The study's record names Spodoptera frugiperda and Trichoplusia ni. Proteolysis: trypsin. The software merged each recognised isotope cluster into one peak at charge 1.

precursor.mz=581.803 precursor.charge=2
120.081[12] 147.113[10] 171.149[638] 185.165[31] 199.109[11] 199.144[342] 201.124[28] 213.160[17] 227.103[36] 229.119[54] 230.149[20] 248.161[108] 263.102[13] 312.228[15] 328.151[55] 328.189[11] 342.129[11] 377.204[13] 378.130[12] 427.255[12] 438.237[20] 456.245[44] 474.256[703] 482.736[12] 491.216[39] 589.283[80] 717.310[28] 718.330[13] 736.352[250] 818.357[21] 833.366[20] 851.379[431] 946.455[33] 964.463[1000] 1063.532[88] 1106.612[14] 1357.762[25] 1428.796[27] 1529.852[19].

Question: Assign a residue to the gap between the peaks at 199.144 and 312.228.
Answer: Measured gap 113.084 versus residue mass 113.084: a match to leucine or isoleucine (L/I).

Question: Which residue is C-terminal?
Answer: Lysine (K)

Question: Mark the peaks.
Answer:
m/z 147.11: y1 +K
m/z 248.16: y2 +T
m/z 377.20: y3 +E
m/z 474.26: y4 +P
m/z 589.28: y5 +D
m/z 736.35: y6 +F
m/z 851.38: y7 +D
m/z 964.46: y8 +L
m/z 482.74: y8^2
m/z 1063.53: y9 +V
m/z 199.14: b2 +VV
m/z 312.23: b3 +L
m/z 427.26: b4 +D
m/z 230.15: y2-18
m/z 456.25: y4-18
m/z 833.37: y7-18
m/z 946.46: y8-18
m/z 171.15: a2
m/z 185.17: internal-VL-28
m/z 199.11: internal-PE-28
m/z 201.12: internal-LD-28
m/z 213.16: internal-VL
m/z 227.10: internal-PE
m/z 229.12: internal-LD
m/z 263.10: internal-DF
m/z 328.15: internal-PET
m/z 328.19: internal-VLD
m/z 342.13: internal-DPE
m/z 378.13: internal-DFD
m/z 491.22: internal-LDFD
m/z 120.08: imm(F)

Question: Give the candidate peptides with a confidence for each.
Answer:
1. VVLDFDPETK [99%]

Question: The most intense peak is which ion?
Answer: mz=964.463; ion=y8; description=the last 8 residues (LDFDPETK), charge 1+